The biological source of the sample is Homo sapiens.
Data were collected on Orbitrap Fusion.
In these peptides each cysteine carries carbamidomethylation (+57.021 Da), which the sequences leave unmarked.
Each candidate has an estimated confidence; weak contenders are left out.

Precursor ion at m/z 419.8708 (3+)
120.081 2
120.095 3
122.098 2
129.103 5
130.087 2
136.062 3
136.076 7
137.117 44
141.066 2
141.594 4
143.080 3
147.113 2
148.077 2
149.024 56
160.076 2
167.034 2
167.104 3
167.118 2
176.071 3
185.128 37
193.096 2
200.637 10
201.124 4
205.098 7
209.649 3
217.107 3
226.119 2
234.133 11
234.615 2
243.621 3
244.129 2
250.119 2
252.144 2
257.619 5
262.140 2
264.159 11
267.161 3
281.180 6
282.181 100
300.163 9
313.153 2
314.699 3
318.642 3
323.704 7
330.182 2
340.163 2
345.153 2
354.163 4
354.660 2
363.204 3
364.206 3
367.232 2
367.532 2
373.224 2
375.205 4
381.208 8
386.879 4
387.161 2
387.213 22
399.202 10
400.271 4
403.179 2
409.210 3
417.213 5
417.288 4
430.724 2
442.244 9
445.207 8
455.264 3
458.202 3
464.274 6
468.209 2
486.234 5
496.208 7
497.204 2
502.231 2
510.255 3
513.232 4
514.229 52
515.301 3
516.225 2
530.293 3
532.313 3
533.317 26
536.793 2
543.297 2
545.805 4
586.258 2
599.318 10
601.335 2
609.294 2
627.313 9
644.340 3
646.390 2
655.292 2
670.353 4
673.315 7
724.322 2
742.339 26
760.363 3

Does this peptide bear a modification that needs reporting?
Yes, it has phosphorylation on S1, a heavy SILAC label on R3, a heavy SILAC label on K7 and a heavy SILAC label on R9.

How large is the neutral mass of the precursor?
Computed: 1256.591 Da. Method: (m/z − 1.00728) × 3.

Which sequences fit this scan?
S(+79.97)YR(+10.01)DLDK(+8.01)PR(+10.01)
Probability correct: 0.99

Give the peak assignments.
136.08	imm(Y)
141.59	y2²⁺
167.12	y1-H2O
185.13	y1
209.65	y3²⁺
252.14	DK(+8.01) internal
257.62	b4-H3PO4²⁺
267.16	y4²⁺
282.18	y2
314.70	y5-H2O²⁺
323.70	y5²⁺
330.18	YR(+10.01) internal
364.21	y8³⁺
387.21	precursor-H3PO4³⁺
399.20	b3-H3PO4
445.21	YR(+10.01)D internal
455.26	y7-H2O²⁺
464.27	y7²⁺
510.26	R(+10.01)DLD internal
514.23	b4-H3PO4
515.30	y4-H2O
533.32	y4
545.81	y8²⁺
627.31	b5-H3PO4
742.34	b6-H3PO4